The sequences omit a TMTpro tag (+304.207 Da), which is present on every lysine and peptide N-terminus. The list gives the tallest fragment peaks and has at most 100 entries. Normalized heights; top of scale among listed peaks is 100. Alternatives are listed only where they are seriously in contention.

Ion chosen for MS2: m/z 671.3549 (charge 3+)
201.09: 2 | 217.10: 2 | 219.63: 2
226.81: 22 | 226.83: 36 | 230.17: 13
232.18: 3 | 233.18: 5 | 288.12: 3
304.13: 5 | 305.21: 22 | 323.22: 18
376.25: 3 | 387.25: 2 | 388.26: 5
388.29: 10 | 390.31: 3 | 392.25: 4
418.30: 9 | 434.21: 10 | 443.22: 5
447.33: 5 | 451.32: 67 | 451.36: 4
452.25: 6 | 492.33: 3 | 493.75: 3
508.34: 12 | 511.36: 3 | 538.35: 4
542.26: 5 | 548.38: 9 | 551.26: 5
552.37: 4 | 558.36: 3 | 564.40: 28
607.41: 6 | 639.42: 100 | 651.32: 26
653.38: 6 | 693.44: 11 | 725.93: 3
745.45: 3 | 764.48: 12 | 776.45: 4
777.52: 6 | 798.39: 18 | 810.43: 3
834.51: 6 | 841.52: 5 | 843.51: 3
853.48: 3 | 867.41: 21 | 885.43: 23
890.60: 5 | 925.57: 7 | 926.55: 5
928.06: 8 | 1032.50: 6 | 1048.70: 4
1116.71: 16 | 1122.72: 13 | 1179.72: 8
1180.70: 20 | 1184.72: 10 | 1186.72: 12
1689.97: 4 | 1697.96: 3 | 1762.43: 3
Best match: SSGDFSFSEAELK - very high, 99%
Mods: only the fixed ones
Formula: C77[13C]14H140N16[15N]4O30
Monoisotopic mass: 2011.0395 Da
Mass error: +1.7 ppm
Explained intensity: 33%
Bond coverage: 9 of 12
Source protein: Putative tRNA/rRNA methyltransferase (trmH, Q6MMA4)
Species: Bdellovibrio bacteriovorus
Assignments: 288.12 (SEA internal) | 305.21 (whole tag) | 392.25 (b(1)) | 451.32 (y(1)) | 564.40 (y(2)) | 651.32 (b(4)) | 693.44 (y(3)) | 764.48 (y(4)) | 798.39 (b(5)) | 867.41 (b(6)-H2O) | 885.43 (b(6)) | 1032.50 (b(7))

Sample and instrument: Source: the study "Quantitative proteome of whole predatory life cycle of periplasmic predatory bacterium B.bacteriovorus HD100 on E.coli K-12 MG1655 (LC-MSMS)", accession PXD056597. Sampled organism(s): Bdellovibrio bacteriovorus HD100. Recorded for this sample: strain: HD100 and K-12 MG1655; material: cell pellet; genotype: wild type; medium: Ca/HEPES buffer. Proteolytic enzyme: trypsin. MS used: Orbitrap Fusion Lumos.